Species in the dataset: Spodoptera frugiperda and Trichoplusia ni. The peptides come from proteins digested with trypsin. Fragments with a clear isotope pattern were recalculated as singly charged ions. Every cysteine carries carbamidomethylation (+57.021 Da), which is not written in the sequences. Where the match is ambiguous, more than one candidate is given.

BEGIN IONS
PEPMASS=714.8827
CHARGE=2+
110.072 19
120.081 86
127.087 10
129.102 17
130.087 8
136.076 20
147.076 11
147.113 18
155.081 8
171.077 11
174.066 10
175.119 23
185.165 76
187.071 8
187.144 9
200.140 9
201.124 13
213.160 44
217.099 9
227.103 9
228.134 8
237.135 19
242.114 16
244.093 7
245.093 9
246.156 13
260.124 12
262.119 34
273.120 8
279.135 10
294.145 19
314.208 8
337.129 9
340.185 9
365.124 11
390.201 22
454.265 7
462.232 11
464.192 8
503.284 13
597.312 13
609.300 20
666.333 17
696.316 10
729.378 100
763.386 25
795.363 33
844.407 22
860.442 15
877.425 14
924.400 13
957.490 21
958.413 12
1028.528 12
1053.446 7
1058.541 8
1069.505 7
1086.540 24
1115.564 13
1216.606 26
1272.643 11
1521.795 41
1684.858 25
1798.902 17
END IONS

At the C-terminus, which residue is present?
Lysine, K.

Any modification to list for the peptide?
None.

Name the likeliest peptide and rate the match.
{"IVTSALDPEINEK": "99%"}

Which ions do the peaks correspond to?
147.113 is y1 +K, 390.201 is y3 +NE, 503.284 is y4 +I, 729.378 is y6 +PE, 844.407 is y7 +D, 957.490 is y8 +L, 1028.528 is y9 +A, 1115.564 is y10 +S, 1216.606 is y11 +T, 213.160 is b2 +IV, 314.208 is b3 +T, 129.102 is y1-H2O, 130.087 is y1-NH3, 454.265 is b5-H2O, 185.165 is a2, 242.114 is internal TSA-H2O, 260.124 is internal TSA, 340.185 is internal PEI

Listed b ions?
b2 and b3.